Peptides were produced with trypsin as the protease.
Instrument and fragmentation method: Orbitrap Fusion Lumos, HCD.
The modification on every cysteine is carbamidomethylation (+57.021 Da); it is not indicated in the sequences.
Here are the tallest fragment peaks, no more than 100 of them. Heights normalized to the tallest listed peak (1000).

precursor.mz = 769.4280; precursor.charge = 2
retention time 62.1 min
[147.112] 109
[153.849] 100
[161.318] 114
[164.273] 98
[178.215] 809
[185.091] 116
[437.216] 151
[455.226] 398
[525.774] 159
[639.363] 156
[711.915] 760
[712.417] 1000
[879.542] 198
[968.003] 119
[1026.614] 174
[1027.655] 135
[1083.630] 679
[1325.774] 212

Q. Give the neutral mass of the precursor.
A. Evaluating 2 × (m/z − 1.00728) gives 1536.841 Da.

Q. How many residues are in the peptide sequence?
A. A total of 12 residues.

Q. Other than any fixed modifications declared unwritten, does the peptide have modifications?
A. Yes, record a diglycine remnant of ubiquitin on K3.

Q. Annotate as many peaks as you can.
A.
y1: 147.11
a2: 185.09
b3-H2O: 437.22
b3: 455.23
y11(2+): 711.92
y11(2+)+i: 712.42
y7: 879.54
y8: 1026.61
y9: 1083.63
y10: 1325.77

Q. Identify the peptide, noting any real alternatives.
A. DPK[GG]GFLQQHILK [secure]

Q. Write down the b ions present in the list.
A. b3.

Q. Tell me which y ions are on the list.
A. y1, y7, y8, y9, y10 and y11.

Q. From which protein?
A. E3 ubiquitin-protein ligase RNF213 (RNF213, Q63HN8), residues 4611 to 4622.

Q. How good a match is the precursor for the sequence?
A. m/z (calc) = 769.4279; error = +0.1 ppm.